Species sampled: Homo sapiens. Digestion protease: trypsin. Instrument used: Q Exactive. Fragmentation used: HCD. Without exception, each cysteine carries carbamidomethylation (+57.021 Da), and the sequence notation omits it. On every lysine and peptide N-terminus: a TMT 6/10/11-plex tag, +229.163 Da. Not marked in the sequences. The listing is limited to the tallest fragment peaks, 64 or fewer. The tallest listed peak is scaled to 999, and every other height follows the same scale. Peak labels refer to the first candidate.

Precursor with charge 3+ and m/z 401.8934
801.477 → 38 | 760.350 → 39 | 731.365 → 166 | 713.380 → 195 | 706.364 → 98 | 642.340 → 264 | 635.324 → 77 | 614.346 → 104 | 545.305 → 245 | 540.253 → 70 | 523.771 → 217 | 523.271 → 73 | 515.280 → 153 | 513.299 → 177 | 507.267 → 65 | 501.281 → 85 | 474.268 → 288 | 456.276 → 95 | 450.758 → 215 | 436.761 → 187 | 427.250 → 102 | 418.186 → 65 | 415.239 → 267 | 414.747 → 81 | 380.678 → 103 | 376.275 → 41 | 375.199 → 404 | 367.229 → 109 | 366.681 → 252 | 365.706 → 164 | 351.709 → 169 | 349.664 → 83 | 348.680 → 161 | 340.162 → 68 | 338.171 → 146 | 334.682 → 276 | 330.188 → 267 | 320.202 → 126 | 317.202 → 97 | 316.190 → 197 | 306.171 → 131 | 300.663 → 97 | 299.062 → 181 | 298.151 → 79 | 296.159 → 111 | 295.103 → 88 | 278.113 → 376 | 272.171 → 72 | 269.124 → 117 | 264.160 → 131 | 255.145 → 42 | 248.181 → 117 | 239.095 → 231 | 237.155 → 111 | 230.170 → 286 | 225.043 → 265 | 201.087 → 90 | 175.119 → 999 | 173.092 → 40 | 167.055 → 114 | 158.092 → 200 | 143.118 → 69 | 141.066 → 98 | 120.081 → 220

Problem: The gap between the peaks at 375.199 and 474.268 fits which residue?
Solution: Peak-to-peak difference 99.069; matches valine (V), residue mass 99.068.

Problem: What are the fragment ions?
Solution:
175.119,y(1)
375.199,y(3)
474.268,y(4)
545.305,y(5)
731.365,y(7)
317.202,b(1)
237.155,b(2)^2
330.188,b(4)^2
365.706,b(5)^2
415.239,b(6)^2
450.758,b(7)^2
515.280,b(8)^2
158.092,y(1)-17
456.276,b(2)-17
513.299,b(3)-17
642.340,b(4)-17
713.380,b(5)-17
173.092,int. EA-28
201.087,int. EA
230.170,cleaved tag

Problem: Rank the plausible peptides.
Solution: SRGEAVAER
Estimated confidence: confident, 99%

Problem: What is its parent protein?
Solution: Phosphatidylinositol 4-phosphate 3-kinase C2 domain-containing subunit beta (PIK3C2B, O00750), residues 1437 to 1445.